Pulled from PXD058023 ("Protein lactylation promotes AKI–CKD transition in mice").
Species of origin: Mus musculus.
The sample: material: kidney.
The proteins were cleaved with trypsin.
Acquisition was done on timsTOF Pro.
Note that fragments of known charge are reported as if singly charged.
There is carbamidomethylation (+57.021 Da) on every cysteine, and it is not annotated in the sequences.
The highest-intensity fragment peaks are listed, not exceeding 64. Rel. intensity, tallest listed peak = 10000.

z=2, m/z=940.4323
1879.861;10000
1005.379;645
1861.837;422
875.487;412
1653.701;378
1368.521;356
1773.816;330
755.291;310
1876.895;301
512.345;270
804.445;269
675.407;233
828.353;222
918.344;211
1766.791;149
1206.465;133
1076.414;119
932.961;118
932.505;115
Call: ILAK(hib)YEASYDM(ox)SDSGK
Chance of being right: 90%
Could also be: none found
Elemental formula: C81H126N18O31S
Theoretical neutral mass: 1878.8557 Da
Share of listed intensity explained: 89%
Bond coverage: 8 of 15
Species: Mus musculus
Order not fixed by the main ion series: A3-K4, D10-K16
Peak identities: 512.345 b4, 675.407 b5, 755.291 y7, 804.445 b6, 875.487 b7, 918.344 y8, 1005.379 y9, 1076.414 y10, 1368.521 y12, 1653.701 y14, 1766.791 y15, 1879.861 p